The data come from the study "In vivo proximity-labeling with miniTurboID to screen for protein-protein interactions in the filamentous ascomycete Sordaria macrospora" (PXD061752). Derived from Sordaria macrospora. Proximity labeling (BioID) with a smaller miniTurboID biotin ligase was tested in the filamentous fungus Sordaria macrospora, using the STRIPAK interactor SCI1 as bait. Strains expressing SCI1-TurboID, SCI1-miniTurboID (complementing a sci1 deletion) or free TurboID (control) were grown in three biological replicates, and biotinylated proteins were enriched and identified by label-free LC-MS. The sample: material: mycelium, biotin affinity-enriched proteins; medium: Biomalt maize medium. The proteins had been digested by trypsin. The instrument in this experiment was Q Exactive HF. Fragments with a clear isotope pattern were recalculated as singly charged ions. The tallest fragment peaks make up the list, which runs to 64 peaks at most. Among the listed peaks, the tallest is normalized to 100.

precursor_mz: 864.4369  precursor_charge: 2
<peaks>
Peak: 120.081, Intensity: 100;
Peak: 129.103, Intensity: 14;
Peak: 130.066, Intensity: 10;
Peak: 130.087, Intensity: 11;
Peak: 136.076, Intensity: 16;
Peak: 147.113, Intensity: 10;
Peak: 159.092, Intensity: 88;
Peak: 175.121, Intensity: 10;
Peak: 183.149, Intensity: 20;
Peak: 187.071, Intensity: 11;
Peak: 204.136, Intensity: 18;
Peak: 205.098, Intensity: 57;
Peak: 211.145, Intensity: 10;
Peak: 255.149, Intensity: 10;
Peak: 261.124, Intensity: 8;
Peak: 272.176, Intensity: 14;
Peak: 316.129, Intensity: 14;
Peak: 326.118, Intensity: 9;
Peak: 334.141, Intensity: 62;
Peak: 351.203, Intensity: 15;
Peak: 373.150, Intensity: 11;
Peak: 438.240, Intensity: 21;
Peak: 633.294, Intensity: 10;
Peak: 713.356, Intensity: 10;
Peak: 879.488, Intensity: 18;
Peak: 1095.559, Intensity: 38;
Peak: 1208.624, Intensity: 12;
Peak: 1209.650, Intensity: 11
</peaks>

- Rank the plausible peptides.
  FGEWLDTGASLLSFGK
Assignment confidence: 0.99
Close rivals: none found

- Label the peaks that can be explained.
  - 147.11: y1
- 204.14: y2
- 351.20: y3
- 438.24: y4
- 879.49: y9
- 1095.56: y11
- 205.10: b2
- 334.14: b3
- 633.29: b5
- 129.10: y1-H2O
- 130.09: y1-NH3
- 316.13: b3-H2O
- 187.07: int. GE
- 373.15: int. GEW
- 120.08: imm(F)
- 159.09: imm(W)

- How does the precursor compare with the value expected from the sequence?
  theoretical_mz=864.4356; error=+1.5 ppm.

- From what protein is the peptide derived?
  amidase (SMACR_01628, A0A8S8ZWM5), residues 372 to 387.

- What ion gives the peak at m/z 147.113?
  For m/z 147.113, the assignment is y1: the last residue (K), charge 1+.

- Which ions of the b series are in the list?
  b2, b3 and b5.